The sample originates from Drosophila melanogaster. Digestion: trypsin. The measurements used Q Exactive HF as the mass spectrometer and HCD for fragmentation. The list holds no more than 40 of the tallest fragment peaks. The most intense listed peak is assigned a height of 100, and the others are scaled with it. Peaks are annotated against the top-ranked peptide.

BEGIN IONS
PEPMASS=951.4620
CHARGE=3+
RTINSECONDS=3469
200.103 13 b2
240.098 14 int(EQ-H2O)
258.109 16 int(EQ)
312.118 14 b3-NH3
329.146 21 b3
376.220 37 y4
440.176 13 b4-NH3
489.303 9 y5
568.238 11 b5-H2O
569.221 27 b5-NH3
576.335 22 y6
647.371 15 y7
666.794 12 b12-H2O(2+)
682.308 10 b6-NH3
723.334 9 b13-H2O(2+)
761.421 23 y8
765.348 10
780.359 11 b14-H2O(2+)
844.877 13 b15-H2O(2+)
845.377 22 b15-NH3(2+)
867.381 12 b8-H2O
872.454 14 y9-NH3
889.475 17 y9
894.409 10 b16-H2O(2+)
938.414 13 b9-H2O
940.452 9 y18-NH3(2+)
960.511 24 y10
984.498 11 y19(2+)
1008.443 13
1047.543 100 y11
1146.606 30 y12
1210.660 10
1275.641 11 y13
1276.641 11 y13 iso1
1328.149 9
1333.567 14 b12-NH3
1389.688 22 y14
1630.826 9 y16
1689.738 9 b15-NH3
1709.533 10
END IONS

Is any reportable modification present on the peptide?
No, none to report.

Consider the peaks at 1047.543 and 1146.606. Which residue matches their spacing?
That is a gap of 99.063, so it matches valine (V) (residue mass 99.068).

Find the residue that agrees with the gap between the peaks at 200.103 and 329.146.
The gap is 129.043, which matches glutamate (E), residue mass 129.043.

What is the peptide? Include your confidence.
QAEQELADAHEQLNEVSAQNASISAAK
Probability correct: 99%

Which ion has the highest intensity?
m/z: 1047.543 | Ion: y11 | Description: the last 11 residues (SAQNASISAAK), charge 1+

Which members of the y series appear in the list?
y4, y5, y6, y7, y8, y9, y10, y11, y12, y13, y14, y16 and y19.

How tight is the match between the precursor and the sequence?
With a calculated m/z of 951.4601, the error comes to +2.0 ppm.

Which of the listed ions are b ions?
b2 and b3.